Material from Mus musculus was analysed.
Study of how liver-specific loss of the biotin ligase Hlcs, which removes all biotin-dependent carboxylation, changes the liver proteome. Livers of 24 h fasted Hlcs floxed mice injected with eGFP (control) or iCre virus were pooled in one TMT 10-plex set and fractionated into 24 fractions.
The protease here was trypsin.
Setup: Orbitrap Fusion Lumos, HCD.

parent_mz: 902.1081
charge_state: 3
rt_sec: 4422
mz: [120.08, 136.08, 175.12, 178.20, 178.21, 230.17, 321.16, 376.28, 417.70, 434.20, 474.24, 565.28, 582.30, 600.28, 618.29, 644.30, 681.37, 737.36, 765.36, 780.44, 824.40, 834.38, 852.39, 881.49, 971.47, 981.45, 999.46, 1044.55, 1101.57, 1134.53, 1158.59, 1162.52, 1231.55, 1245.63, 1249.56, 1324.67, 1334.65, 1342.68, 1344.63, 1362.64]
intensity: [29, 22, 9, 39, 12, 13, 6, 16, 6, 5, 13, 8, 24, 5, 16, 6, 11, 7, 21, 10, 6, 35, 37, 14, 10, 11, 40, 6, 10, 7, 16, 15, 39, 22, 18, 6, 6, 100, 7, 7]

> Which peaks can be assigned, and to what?
120.08 imm. F | 136.08 imm. Y | 175.12 y1+ | 230.17 cleaved tag | 321.16 y2-NH3+ | 474.24 b2+ | 565.28 y4-NH3+ | 582.30 y4+ | 600.28 b4-H2O+ | 618.29 b4+ | 681.37 y5+ | 737.36 a5+ | 765.36 b5+ | 780.44 y6+ | 824.40 a6+ | 834.38 b6-H2O+ | 852.39 b6+ | 881.49 y7+ | 971.47 a7+ | 981.45 b7-H2O+ | 999.46 b7+ | 1044.55 y8+ | 1101.57 y9+ | 1134.53 a8+ | 1158.59 y10+ | 1162.52 b8+ | 1231.55 b9-H2O+ | 1245.63 y11+ | 1249.56 b9+ | 1324.67 y12-H2O+ | 1334.65 a10+ | 1342.68 y12+ | 1344.63 b10-H2O+ | 1362.64 b10+

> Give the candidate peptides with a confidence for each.
(tmt)-EDGSFSFYSLPSGGYTVVPFYR, 0.99

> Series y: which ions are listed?
y1, y4, y5, y6, y7, y8, y9, y10, y11 and y12.

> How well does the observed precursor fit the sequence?
theoretical_mz=902.1093; error=-1.3 ppm.

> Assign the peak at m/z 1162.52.
What appears at m/z 1162.52 is b8+, namely the first 8 residues (EDGSFSFY), charge 1+.

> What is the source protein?
BOS complex subunit NOMO1 (Nomo1, Q6GQT9), residues 267 to 288.